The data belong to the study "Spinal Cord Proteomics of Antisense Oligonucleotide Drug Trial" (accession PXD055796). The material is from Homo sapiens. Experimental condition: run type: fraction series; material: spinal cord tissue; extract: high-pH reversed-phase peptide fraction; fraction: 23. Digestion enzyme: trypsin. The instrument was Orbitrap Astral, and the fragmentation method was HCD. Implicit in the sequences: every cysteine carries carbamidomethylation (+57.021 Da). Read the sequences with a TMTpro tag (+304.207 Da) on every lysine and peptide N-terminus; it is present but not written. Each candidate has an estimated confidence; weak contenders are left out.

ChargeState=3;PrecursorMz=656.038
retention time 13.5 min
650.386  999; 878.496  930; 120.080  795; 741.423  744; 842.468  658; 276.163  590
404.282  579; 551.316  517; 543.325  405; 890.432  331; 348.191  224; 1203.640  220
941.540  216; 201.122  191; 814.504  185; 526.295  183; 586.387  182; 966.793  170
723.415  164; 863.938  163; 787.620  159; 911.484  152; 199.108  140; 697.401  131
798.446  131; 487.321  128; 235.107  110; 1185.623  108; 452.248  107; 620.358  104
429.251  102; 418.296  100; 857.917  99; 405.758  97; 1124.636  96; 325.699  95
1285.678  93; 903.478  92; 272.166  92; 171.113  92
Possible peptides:
* VM(+15.99)VLDFVTPTPLGTR: 99%
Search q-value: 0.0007
Taxon: Homo sapiens
Order taken from the database: P9-T10, P11-G13, T14-R15
Fragment matches: y2 at 276.163 | y5 at 543.325 | y5++ at 272.166 | y7 at 741.423 | y8 at 842.468 | y9 at 941.540 | y11 at 1203.640 | b1 at 404.282 | b2 at 551.316 | b3 at 650.386 | b5 at 878.496 | b7 at 1124.636 | y4-NH3 at 429.251 | y5-NH3 at 526.295 | y7-H2O at 723.415 | y11-H2O at 1185.623 | b2-CH4SO at 487.321 | b3-CH4SO at 586.387 | int. LG at 171.113 | int. TP at 199.108 | int. VT at 201.122 | int. FVT at 348.191 | Imm-F at 120.080